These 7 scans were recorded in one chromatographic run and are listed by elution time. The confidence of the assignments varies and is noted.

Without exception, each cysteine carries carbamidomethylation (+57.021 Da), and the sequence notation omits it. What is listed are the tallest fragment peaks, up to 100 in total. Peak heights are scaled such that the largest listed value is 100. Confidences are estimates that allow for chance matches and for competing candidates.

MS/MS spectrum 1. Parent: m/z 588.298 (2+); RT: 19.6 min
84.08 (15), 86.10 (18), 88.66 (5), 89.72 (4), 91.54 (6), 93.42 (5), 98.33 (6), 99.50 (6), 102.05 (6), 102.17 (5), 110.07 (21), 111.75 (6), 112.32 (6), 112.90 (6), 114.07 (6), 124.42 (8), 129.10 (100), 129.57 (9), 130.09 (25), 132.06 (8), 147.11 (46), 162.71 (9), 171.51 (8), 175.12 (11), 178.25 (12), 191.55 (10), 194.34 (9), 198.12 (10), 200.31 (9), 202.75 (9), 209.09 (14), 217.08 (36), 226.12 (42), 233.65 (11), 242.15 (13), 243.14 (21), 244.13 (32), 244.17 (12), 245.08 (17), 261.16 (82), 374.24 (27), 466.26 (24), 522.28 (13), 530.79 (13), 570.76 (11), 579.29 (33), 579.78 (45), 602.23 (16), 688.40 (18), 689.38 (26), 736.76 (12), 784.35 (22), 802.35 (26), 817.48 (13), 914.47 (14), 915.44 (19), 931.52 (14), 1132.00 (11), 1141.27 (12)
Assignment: DENKN[Deamidated]TVINK
Assignment confidence: strong, 95%
Calculated monoisotopic mass: 1174.5830 Da
Matched intensity: 65%
Bond coverage: 8 of 9
Observed mass: 1174.581 Da
Peak identities:
m/z 84.08: imm. K-NH3
m/z 86.10: imm. L/I
m/z 102.05: imm. E
m/z 129.10: y1-H2O
m/z 130.09: y1-NH3
m/z 147.11: y1
m/z 217.08: a2
m/z 243.14: y2-H2O
m/z 244.13: y2-NH3
m/z 245.08: b2
m/z 261.16: y2
m/z 374.24: y3
m/z 466.26: y8²⁺
m/z 522.28: y9-NH3²⁺
m/z 530.79: y9²⁺
m/z 579.29: precursor-H2O²⁺
m/z 579.78: precursor-NH3²⁺
m/z 602.23: b5
m/z 689.38: y6
m/z 784.35: b7-H2O
m/z 802.35: b7
m/z 817.48: y7
m/z 915.44: b8
m/z 931.52: y8

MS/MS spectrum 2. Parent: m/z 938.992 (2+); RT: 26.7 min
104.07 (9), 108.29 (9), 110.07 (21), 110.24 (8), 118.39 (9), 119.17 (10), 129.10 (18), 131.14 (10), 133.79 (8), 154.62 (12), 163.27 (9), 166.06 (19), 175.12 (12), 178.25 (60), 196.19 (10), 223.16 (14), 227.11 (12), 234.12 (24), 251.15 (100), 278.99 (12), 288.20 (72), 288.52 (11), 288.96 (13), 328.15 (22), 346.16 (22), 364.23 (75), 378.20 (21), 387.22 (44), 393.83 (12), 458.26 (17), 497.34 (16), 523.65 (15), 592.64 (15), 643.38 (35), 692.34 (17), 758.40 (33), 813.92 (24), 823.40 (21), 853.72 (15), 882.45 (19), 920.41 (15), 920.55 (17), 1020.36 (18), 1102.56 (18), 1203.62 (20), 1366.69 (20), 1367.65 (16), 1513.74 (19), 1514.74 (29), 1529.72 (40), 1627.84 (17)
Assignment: IHIFYTTDKDGKAPE[Methyl]K
Assignment confidence: strong, 90%
Calculated monoisotopic mass: 1875.9731 Da
Matched intensity: 39%
Bond coverage: 9 of 15
Observed mass: 1875.969 Da
Peak identities:
m/z 110.07: imm. H
m/z 129.10: y1-H2O
m/z 223.16: a2
m/z 251.15: b2
m/z 364.23: b3
m/z 387.22: y3
m/z 458.26: y4
m/z 643.38: y6
m/z 758.40: y7
m/z 813.92: y14²⁺
m/z 882.45: y15²⁺
m/z 1203.62: y11
m/z 1366.69: y12

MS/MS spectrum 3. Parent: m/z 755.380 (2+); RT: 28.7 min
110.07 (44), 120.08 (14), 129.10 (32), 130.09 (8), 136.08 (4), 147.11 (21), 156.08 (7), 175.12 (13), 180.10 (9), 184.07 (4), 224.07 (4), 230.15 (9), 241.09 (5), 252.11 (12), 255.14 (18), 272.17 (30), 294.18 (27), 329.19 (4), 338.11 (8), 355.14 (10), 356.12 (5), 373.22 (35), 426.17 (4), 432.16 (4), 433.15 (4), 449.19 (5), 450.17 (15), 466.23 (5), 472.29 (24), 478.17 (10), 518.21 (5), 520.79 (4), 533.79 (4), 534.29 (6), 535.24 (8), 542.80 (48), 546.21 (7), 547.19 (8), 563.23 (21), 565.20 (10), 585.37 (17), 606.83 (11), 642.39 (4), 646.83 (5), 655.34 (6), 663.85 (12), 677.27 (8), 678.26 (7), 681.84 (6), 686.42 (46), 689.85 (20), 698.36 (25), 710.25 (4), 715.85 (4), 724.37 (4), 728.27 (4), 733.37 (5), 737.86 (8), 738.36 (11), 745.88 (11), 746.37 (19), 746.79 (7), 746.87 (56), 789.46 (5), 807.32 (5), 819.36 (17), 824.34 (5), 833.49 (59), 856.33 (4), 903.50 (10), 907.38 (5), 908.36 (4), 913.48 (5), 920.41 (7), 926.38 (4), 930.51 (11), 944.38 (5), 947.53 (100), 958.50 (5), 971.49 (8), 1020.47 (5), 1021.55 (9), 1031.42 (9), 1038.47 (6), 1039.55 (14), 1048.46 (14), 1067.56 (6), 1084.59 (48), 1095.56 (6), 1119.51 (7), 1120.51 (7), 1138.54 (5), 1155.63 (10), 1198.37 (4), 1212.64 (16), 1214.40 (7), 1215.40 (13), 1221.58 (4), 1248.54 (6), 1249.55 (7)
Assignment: NS[Dehydrated]NGAHNFTIVTPR
Assignment confidence: strong, 90%
Calculated monoisotopic mass: 1508.7484 Da
Matched intensity: 65%
Bond coverage: 13 of 13
Observed mass: 1508.745 Da
Peak identities:
m/z 110.07: imm. H
m/z 120.08: imm. F
m/z 156.08: a2
m/z 175.12: y1
m/z 184.07: b2
m/z 241.09: S[Dehydrated]NG internal
m/z 252.11: HN internal
m/z 255.14: y2-NH3
m/z 272.17: y2
m/z 338.11: b4-NH3
m/z 355.14: b4
m/z 373.22: y3
m/z 426.17: b5
m/z 472.29: y4
m/z 533.79: y9-H2O²⁺
m/z 534.29: y9-NH3²⁺
m/z 535.24: a6
m/z 542.80: y9²⁺
m/z 546.21: b6-NH3
m/z 563.23: b6
m/z 585.37: y5
m/z 606.83: y11²⁺
m/z 655.34: y12-NH3²⁺
m/z 663.85: y12²⁺
m/z 677.27: b7
m/z 686.42: y6
m/z 689.85: y13-NH3²⁺
m/z 698.36: y13²⁺
m/z 746.37: precursor-H2O²⁺
m/z 746.87: precursor-NH3²⁺
m/z 807.32: b8-NH3
m/z 824.34: b8
m/z 833.49: y7
m/z 907.38: b9-H2O
m/z 908.36: b9-NH3
m/z 930.51: y8-NH3
m/z 947.53: y8
m/z 1020.47: b10-H2O
m/z 1038.47: b10
m/z 1067.56: y9-NH3
m/z 1084.59: y9
m/z 1120.51: b11-NH3
m/z 1155.63: y10
m/z 1212.64: y11

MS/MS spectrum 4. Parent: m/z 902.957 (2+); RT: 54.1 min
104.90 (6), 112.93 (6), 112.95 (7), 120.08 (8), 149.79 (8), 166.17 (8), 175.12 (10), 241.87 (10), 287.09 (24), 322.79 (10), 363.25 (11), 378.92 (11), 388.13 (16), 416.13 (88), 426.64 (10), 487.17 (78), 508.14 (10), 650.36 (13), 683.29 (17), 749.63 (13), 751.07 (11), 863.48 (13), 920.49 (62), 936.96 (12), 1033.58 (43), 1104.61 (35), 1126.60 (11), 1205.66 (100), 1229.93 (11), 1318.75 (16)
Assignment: [Acetyl]-DEEAITALGNVYLAQR
Assignment confidence: strong, 85%
Other possibilities: other, very weak, 15%
Calculated monoisotopic mass: 1803.9003 Da
Matched intensity: 76%
Bond coverage: 10 of 15
Observed mass: 1803.899 Da
Peak identities:
m/z 175.12: y1
m/z 287.09: b2
m/z 388.13: a3
m/z 416.13: b3
m/z 487.17: b4
m/z 650.36: y5
m/z 683.29: b6-H2O
m/z 863.48: y7
m/z 920.49: y8
m/z 1033.58: y9
m/z 1104.61: y10
m/z 1205.66: y11
m/z 1318.75: y12

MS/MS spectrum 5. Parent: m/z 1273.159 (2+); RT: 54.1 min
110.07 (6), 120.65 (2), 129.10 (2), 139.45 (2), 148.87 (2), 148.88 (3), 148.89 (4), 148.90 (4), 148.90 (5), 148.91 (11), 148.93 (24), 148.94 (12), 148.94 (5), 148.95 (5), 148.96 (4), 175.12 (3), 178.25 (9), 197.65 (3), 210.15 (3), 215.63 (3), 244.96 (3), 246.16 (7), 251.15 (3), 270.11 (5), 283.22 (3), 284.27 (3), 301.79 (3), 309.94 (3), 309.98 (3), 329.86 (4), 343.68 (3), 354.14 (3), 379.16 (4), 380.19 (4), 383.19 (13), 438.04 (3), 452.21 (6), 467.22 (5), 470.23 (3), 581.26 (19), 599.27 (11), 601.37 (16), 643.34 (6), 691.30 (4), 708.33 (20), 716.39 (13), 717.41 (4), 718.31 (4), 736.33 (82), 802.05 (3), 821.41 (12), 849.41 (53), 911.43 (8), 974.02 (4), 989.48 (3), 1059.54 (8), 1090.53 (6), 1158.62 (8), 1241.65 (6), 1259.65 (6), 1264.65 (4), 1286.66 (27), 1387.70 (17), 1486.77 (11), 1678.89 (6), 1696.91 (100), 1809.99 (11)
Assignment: [Delta:H(2)C(2)]-ENLSEHLPIVTPVTSADDILEAR
Assignment confidence: strong, 90%
Calculated monoisotopic mass: 2544.3071 Da
Matched intensity: 75%
Bond coverage: 14 of 22
Observed mass: 2544.303 Da
Peak identities:
m/z 110.07: imm. H
m/z 175.12: y1
m/z 246.16: y2
m/z 251.15: HL internal
m/z 270.11: b2
m/z 354.14: SEH internal
m/z 380.19: EHL internal
m/z 383.19: b3
m/z 452.21: b4-H2O
m/z 467.22: LSEH internal
m/z 470.23: b4
m/z 581.26: b5-H2O
m/z 599.27: b5
m/z 601.37: y5
m/z 708.33: a6
m/z 716.39: y6
m/z 718.31: b6-H2O
m/z 736.33: b6
m/z 821.41: a7
m/z 849.41: b7
m/z 974.02: y18²⁺
m/z 1059.54: b9
m/z 1090.53: y10
m/z 1158.62: b10
m/z 1241.65: b11-H2O
m/z 1264.65: precursor-NH3²⁺
m/z 1286.66: y12
m/z 1387.70: y13
m/z 1486.77: y14
m/z 1678.89: y16-H2O
m/z 1696.91: y16
m/z 1809.99: y17

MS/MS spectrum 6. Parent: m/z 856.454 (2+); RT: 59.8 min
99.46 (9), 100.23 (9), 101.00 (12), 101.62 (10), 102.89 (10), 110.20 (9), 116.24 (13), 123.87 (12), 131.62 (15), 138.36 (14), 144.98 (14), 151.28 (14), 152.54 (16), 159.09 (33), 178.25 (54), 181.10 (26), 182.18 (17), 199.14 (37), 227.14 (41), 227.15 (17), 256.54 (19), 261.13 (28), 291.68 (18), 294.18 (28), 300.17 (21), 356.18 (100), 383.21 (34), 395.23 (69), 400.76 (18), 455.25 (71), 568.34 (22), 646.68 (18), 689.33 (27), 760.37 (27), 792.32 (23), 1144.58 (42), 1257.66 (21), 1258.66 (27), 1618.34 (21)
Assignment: [Delta:H(2)C(2)]-SLEVIEAALAGFNHSK
Assignment confidence: very weak, 35%
Other possibilities: other, moderate, 65%
Observed mass: 1710.893 Da
Peak identities:
m/z 199.14: a2
m/z 227.14: b2
m/z 356.18: b3
m/z 455.25: b4
m/z 568.34: b5
m/z 689.33: y6
m/z 760.37: y7
m/z 1144.58: y11
m/z 1257.66: y12
m/z 1258.66: y12 isotope

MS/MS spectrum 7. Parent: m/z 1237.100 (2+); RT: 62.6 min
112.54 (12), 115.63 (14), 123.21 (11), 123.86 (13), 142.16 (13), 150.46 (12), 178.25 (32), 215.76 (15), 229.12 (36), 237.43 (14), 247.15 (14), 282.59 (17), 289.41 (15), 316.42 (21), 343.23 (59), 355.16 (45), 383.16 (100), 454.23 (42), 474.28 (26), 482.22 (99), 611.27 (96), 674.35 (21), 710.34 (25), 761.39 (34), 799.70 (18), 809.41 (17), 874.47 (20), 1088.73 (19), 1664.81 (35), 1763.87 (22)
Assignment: [Glu->pyro-Glu]-EGDVVEVVTDTSDGTILSAEMPVK
Assignment confidence: weak, 40%
Other possibilities: other, weak, 60%
Observed mass: 2472.185 Da
Peak identities:
m/z 229.12: VE internal
m/z 343.23: y3
m/z 355.16: a4
m/z 383.16: b4
m/z 454.23: a5
m/z 474.28: y4
m/z 482.22: b5
m/z 611.27: b6
m/z 674.35: y6
m/z 710.34: b7
m/z 761.39: y7
m/z 809.41: b8
m/z 874.47: y8
m/z 1664.81: y16
m/z 1763.87: y17

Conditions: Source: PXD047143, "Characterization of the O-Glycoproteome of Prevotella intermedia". The material is from Prevotella intermedia ATCC 25611 = DSM 20706. Cells lysed and fractionated; SDS-PAGE into 12 gel segments, in-gel trypsin digestion; Dionex UHPLC with Orbitrap Fusion Lumos, FAIMS, HCD/CID/ETD/EThcD. Sample conditions: strain: ATCC 25611. The protein sample was treated with trypsin for digestion. MS instrument: Orbitrap Fusion Lumos.